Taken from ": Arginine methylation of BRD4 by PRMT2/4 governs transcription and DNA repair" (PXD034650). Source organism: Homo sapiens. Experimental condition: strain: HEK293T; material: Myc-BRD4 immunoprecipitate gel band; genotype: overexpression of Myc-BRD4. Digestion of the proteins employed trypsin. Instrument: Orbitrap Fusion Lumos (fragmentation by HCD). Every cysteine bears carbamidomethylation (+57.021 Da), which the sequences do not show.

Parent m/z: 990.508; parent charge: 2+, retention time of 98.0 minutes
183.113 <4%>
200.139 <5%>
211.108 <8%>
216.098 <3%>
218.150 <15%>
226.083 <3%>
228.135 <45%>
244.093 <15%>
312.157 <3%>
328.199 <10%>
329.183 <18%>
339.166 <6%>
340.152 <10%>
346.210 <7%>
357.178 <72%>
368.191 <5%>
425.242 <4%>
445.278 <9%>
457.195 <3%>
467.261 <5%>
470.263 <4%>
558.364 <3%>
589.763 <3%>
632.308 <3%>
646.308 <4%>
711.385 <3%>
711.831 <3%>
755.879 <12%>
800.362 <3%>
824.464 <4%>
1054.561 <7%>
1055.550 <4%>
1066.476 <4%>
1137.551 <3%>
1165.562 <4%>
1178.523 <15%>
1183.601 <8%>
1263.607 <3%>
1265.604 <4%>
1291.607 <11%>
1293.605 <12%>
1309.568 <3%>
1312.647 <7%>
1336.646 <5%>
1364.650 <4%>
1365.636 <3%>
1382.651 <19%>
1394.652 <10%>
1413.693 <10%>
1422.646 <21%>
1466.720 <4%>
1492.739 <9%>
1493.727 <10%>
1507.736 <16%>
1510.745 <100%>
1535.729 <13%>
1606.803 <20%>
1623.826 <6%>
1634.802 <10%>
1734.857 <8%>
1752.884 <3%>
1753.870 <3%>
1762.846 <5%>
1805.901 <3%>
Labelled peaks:
ion	m/z
y2	218.150
y3	346.210
y4	445.278
y5	558.364
y9	1054.561
y10	1183.601
y11	1312.647
y12	1413.693
y13	1510.745
y13 2+	755.879
y14	1623.826
y15	1752.884
b2	228.135
b3	357.178
b4	470.263
b10	1178.523
b11	1291.607
b12	1422.646
b13	1535.729
b14	1634.802
b15	1762.846
y3-H2O	328.199
y13-H2O	1492.739
y13-NH3	1493.727
y14-NH3	1606.803
y15-H2O	1734.857
b2-NH3	211.108
b3-H2O	339.166
b3-NH3	340.152
a2	200.139
a3	329.183
a11	1263.607
a12	1394.652
a13	1507.736
int(NE-CO)	216.098
int(NE-H2O)	226.083
int(NE)	244.093
int(PTEE)	457.195
Interpretation: INELPTEETEIMIVQAK, carrying a sodium ion in place of a proton (+21.982 Da) at an undetermined site (confidence 90%)
Protein match: Bromodomain-containing protein 4 (BRD4, O60885) | Taxon: Homo sapiens | Precursor neutral mass: 1979.001 Da